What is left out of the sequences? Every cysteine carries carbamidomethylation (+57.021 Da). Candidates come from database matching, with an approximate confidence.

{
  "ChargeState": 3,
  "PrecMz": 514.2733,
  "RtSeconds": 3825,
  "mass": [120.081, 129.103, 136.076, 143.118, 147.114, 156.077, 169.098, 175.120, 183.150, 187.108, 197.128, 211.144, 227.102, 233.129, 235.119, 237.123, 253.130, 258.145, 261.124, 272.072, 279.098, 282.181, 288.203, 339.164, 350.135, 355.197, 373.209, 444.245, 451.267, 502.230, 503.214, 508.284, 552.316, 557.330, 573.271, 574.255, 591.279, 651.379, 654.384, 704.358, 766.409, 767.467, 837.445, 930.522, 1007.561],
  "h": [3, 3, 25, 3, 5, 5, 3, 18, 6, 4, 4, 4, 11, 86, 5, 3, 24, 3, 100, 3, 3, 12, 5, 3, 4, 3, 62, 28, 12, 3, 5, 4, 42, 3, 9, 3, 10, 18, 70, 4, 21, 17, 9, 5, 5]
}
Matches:
1) QLDYALADVTYLR (prob. 99%)
Formula: C70H109N17O22
Calculated mass: 1539.7933 Da
Precursor mass error: +3.1 ppm
Backbone bonds with an ion: 8 of 12
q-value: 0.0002
From protein: Ribonuclease D (rnd, Q57DZ9)
Residues: 147-159
Taxon: Brucella abortus
Peak assignments: 136.076 -> immonium Y | 175.120 -> y(1) | 288.203 -> y(2) | 339.164 -> b(3)-H2O | 350.135 -> internal DYA | 451.267 -> y(3) | 502.230 -> b(4)-H2O | 503.214 -> b(4)-NH3 | 552.316 -> y(4) | 573.271 -> b(5)-H2O | 574.255 -> b(5)-NH3 | 591.279 -> b(5) | 651.379 -> y(5) | 704.358 -> b(6) | 766.409 -> y(6) | 837.445 -> y(7)

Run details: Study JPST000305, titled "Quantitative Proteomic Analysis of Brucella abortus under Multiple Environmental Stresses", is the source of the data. Species of origin: Brucella abortus. Brucella abortus was exposed for 3 h to seven single stresses (serum, nutrient starvation, acid/heat/salt/osmotic, peroxide/nitric oxide, oxygen deficiency, iron limitation, polymyxin B) and a combined multi-stress, then compared with a control grown in tryptic soy broth. Label-free proteomics quantified the proteome changes, with two biological and two technical replicates per condition. Experimental condition: strain: 104-M; material: cells. Digested with trypsin. The measurements were made on Q Exactive.